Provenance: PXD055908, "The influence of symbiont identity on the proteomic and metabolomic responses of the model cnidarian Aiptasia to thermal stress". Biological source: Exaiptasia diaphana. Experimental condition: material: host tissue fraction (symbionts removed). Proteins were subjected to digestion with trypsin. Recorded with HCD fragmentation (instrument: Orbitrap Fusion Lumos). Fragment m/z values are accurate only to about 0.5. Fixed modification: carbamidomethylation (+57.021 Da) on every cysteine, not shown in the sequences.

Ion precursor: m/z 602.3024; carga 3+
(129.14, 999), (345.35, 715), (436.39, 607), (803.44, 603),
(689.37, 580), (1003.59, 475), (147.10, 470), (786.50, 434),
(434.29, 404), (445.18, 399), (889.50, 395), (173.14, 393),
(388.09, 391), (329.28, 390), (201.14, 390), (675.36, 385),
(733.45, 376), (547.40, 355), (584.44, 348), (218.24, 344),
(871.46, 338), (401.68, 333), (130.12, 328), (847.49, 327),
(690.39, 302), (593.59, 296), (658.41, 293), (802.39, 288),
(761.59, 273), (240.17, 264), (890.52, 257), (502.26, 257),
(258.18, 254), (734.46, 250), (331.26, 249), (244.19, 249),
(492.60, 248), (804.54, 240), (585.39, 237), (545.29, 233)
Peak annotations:
y1 +K: 147.10
y2 +A: 218.24
y4 +SE: 434.29
y5 +I: 547.40
y6 +Q: 675.36
y7 +Q: 803.44
y9 +SL: 1003.59
b8: 689.37
b8^2: 345.35
b9 +I: 802.39
b9^2: 401.68
b10 +S: 889.50
b10^2: 445.18
y1-H2O: 129.14
y6-NH3: 658.41
b10-H2O^2: 436.39
b8 13C: 690.39
y7 13C: 804.54
b10 13C: 890.52
Putative peptide: GGGHGHGEISLQQISEAK 0.99
Chemical formula: C75H121N25O27; Bond coverage: 9 of 17; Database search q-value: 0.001; Protein match: Uncharacterized protein (A0A913WWE5); Position in protein: 40-57; Protein's organism: Exaiptasia diaphana